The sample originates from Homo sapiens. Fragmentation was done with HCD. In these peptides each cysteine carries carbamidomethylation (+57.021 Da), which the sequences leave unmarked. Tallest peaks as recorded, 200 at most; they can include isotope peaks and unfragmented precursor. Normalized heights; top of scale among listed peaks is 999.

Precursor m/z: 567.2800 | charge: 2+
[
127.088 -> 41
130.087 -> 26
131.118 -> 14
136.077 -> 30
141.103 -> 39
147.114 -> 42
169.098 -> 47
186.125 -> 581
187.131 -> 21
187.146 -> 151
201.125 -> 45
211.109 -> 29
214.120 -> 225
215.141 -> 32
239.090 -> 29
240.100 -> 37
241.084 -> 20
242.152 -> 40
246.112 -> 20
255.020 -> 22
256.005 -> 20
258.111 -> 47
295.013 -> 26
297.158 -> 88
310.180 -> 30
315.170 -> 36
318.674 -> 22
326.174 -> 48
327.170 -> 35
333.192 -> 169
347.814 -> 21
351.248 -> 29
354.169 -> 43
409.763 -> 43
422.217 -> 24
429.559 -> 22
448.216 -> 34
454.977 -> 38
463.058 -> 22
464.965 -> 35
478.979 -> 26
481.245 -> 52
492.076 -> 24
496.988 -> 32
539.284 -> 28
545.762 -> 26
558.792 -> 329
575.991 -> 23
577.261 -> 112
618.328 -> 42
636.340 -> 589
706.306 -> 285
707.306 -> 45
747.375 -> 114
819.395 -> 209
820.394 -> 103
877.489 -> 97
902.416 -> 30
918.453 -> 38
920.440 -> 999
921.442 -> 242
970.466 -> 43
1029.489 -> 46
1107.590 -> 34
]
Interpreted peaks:
| m/z | ion |
|---|---|
| 130.087 | y1-NH3 |
| 147.114 | y1 |
| 186.125 | a2 |
| 187.131 | a2 13C |
| 187.146 | internal TL-CO |
| 201.125 | internal VT |
| 214.120 | b2 |
| 215.141 | internal TL |
| 297.158 | b3-H2O |
| 315.170 | b3 |
| 333.192 | y2 |
| 448.216 | y3 |
| 539.284 | b5-H2O |
| 577.261 | y4 |
| 706.306 | y5 |
| 707.306 | y5 13C |
| 819.395 | y6 |
| 820.394 | y6 13C |
| 902.416 | y7-H2O |
| 920.440 | y7 |
| 921.442 | y7 13C |
Best hit: NVTLQ(+0.98)EDWK
Conf.: leaning
Close rivals: NVTLEEDGTR [doubtful]
Precursor neutral mass: 1132.545 Da